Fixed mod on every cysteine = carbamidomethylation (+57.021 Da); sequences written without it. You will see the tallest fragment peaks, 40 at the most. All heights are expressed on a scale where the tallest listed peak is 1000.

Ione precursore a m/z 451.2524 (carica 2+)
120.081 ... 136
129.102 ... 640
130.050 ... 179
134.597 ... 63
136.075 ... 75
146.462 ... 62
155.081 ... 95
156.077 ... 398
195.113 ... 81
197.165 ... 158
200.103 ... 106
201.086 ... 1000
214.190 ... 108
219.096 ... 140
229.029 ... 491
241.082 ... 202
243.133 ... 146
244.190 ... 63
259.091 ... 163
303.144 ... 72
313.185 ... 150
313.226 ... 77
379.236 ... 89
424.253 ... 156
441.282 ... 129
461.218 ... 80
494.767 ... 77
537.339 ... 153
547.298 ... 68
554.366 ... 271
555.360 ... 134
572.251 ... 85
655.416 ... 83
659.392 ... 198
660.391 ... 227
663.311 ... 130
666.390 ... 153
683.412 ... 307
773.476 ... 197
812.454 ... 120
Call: KLAQLEEA
Confidence: 99%
Modified residues: none
Formula: C39H68N10O14
Calculated mass: 900.4916 Da
Mass error: -1.6 ppm
Explained intensity: 41%
Backbone bonds with an ion: 5 of 7
Taxon: Homo sapiens
Observed mass: 900.490 Da
Peak assignments:
y2-H2O	201.086
b6	683.412
b5	554.366
b4-NH3	424.253
b5-NH3	537.339
b6-NH3	666.390
LAQ internal	313.185
y2	219.096
b4	441.282
b7	812.454
a2	214.190
y5-NH3	572.251
a6	655.416
y4	461.218
b3	313.226

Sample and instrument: Organism(s): Homo sapiens. Enzymatic digestion was performed using Lys-N. Mass spectrometer: Orbitrap Eclipse. Fragmentation method: HCD.